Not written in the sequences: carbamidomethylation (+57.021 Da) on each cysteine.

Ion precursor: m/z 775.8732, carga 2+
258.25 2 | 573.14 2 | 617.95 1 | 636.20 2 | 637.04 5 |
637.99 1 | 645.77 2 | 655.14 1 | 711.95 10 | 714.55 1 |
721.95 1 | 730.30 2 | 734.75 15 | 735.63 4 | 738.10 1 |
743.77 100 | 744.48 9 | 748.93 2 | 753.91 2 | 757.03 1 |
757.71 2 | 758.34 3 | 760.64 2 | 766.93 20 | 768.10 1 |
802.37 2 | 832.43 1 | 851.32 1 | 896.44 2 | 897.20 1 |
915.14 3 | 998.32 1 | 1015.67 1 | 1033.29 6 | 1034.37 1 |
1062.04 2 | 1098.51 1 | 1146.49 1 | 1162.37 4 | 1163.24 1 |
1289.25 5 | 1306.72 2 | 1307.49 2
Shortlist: {"M[Oxidation]LQEHM[Oxidation]IFTGSPK": "firm"}
PTMs: oxidation on M1 and oxidation on M6
Calculated monoisotopic mass: 1549.7269 Da
Matched intensity: 21%
Bonds covered: 5 of 12
Taxon: Trichococcus patagoniensis
What each peak is:
258.25 2 none | 573.14 2 none | 617.95 1 none | 636.20 2 none | 637.04 5 b5-H2O |
637.99 1 none | 645.77 2 none | 655.14 1 none | 711.95 10 none | 714.55 1 none |
721.95 1 none | 730.30 2 none | 734.75 15 none | 735.63 4 none | 738.10 1 none |
743.77 100 none | 744.48 9 none | 748.93 2 none | 753.91 2 none | 757.03 1 none |
757.71 2 none | 758.34 3 none | 760.64 2 none | 766.93 20 prec-H2O++ | 768.10 1 none |
802.37 2 b6 | 832.43 1 none | 851.32 1 none | 896.44 2 none | 897.20 1 none |
915.14 3 b7 | 998.32 1 none | 1015.67 1 none | 1033.29 6 y9 | 1034.37 1 y9 isotope |
1062.04 2 none | 1098.51 1 none | 1146.49 1 none | 1162.37 4 y10 | 1163.24 1 none |
1289.25 5 b11-H2O | 1306.72 2 none | 1307.49 2 b11

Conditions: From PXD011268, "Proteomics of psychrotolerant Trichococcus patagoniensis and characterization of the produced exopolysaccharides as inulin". The sample material stems from Trichococcus patagoniensis. Sample conditions: strain: DSM 18806T; material: cells; treatment: growth at 30 °C; extract: French press lysate, in-gel tryptic digest; fraction: gel slice d. Protease: trypsin. Peptides were fragmented with CID and the spectra were recorded on LTQ Orbitrap. Fragments were measured at unit resolution, so match them within 0.5 m/z.